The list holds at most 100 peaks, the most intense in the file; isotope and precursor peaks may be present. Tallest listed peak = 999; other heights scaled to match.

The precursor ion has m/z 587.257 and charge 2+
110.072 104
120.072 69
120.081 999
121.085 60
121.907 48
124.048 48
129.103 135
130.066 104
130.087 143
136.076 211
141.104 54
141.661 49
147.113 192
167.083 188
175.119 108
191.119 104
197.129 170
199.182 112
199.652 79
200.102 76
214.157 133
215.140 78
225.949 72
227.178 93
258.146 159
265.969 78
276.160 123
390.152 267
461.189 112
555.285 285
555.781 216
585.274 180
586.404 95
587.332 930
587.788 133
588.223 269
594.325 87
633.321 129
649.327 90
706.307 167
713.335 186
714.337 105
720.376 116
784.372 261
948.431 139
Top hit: (-17.03)-QMFAQM(+15.99)YQK
Confidence: 99%
Modifications: cyclisation to pyroglutamate on the N-terminus and oxidation on M6
Share of listed intensity explained: 41%
Source protein: Annexin A7 (ANXA7, P20073)
Location: 456-464
Residues whose order the peaks leave open: Q1-F3, M6-Q8
Ion assignments:
immonium F 120.081
b3 390.152
y6 784.372
immonium Y 136.076
y1 147.113
y5 713.335
y4 585.274
y2-NH3 258.146
y1-NH3 130.087
y1-H2O 129.103
y6-CH4SO 720.376
b4 461.189
y5 iso1 714.337
immonium F iso1 121.085

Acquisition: This sample is of Homo sapiens origin. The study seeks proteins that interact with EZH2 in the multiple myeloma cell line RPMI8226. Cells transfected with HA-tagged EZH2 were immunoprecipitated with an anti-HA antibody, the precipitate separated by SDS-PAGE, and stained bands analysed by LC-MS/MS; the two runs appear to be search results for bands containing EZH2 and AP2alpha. Recorded for this sample: strain: RPMI8226; material: myeloma cell line immunoprecipitate; genotype: transfected with HA-EZH2 plasmid; treatment: anti-HA immunoprecipitation (bait HA-EZH2); extract: anti-HA immunoprecipitate, SDS-PAGE gel band, trypsin digest. Digestion was done with trypsin. MS2 spectra: HCD, acquired on LTQ Orbitrap.